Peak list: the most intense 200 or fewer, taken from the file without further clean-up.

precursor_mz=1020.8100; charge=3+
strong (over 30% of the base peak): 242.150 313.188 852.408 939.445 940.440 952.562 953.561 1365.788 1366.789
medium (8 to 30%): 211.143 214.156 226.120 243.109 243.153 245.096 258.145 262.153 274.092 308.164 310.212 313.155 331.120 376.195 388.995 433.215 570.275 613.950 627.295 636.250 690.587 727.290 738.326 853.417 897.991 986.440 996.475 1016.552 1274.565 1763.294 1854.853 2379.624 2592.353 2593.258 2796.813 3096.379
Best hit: ALQLTSQDC[Carbamidomethyl]TQN[Deamidated]YLQLQDSPQGHGNSR (25%); else ALQLTSQDC[Carbamidomethyl]TQNYLQ[Deamidated]LQDSPQGHGNSR (15%); else ALQLTSQDC[Carbamidomethyl]TQNYLQLQ[Deamidated]DSPQGHGNSR (15%); else ALQLTSQDC[Carbamidomethyl]TQ[Deamidated]NYLQLQDSPQGHGNSR (15%)
What each peak is (first sequence):
| m/z | ion |
|---|---|
| 262.153 | y2 |
| 376.195 | y3 |
| 433.215 | y4 |
| 570.275 | y5 |
| 627.295 | y6 |
| 852.408 | y8 |
| 939.445 | y9 |
| 313.188 | b3 |
| 738.326 | y7-NH3 |
| 853.417 | y8 M+1 |
| 940.440 | y9 M+1 |

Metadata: This one is from Homo sapiens. The sample: material: urinary exosomes. For these spectra the fragmentation method was HCD.